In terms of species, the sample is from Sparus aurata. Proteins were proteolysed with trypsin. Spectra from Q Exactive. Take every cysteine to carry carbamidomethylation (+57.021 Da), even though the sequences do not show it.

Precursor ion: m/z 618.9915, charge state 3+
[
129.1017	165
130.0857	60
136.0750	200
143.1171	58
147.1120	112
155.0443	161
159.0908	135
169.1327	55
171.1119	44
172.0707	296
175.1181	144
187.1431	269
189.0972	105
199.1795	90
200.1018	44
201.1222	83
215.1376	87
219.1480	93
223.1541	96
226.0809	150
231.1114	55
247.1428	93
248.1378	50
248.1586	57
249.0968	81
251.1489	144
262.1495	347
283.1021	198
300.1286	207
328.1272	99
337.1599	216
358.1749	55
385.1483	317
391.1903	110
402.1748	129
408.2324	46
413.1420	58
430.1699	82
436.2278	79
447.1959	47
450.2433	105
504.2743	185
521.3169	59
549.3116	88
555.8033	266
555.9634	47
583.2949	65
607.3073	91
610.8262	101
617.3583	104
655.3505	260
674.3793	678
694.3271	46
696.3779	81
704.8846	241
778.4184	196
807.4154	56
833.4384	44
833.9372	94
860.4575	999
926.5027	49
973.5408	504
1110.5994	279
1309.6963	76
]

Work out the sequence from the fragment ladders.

Precursor m/z 618.9915 at 3+ works out to 1853.953 Da neutral mass.

Stepping through the y ions from the C-terminus, beginning from water plus a proton (19.018):
y1 175.1181: +156.1003 = R
y2 262.1495: +87.0314 = S
y3 391.1903: +129.0408 = E
y4 504.2743: +113.0840 = L/I
y5 617.3583: +113.0840 = L/I
y6 674.3793: +57.0210 = G
y7 860.4575: +186.0782 = W
y8 973.5408: +113.0833 = L/I
y9 1110.5994: +137.0586 = H
y11 1309.6963: +199.0969 = a mass that would fit A + Q
Step from the last y ion to MH+: 545.26 = an unassigned stretch

b series, reading in from the N-terminus, initial value a proton (1.007):
b2 172.0707: +171.0634 = a mass that would fit G + N
b3 300.1286: +128.0579 = Q
b4 447.1959: +147.0673 = F

Given the precursor mass, the b ion at 447.1959 and the y ion at 1309.6963 break bonds that are 99.08 apart: V

The steps fix <gap 171.0634>QFV<gap 199.0969>HLWGLLESR, where a mass stands for residues that they leave open. Read L as L or I.

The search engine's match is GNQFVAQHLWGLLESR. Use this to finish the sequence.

171.0634: GN, 171.064 by calculation
199.0969: AQ, 199.096 by calculation
Its calculated mass is 1853.954 Da, and the precursor gives 1853.953.

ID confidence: high, 99%
Peak labels: int VA-CO = 143.12 | b(2)-NH3+ = 155.04 | imm W = 159.09 | int VA = 171.11 | b(2)+ = 172.07 | y(1)+ = 175.12 | int AQ = 200.10 | int FV-CO = 219.15 | int HL-CO = 223.15 | int FV = 247.14 | int HL = 251.15 | y(2)+ = 262.15 | b(3)-NH3+ = 283.10 | b(3)+ = 300.13 | int AQH = 337.16 | y(3)+ = 391.19 | b(4)-NH3+ = 430.17 | int VAQH = 436.23 | b(4)+ = 447.20 | int AQHL = 450.24 | y(4)+ = 504.27 | y(9)++ = 555.80 | y(10)-H2O++ = 610.83 | y(5)+ = 617.36 | y(11)++ = 655.35 | y(6)+ = 674.38 | y(12)-NH3++ = 696.38 | y(12)++ = 704.88 | y(13)++ = 778.42 | y(14)-H2O++ = 833.44 | y(14)-NH3++ = 833.94 | y(7)+ = 860.46 | y(8)+ = 973.54 | y(9)+ = 1110.60 | y(11)+ = 1309.70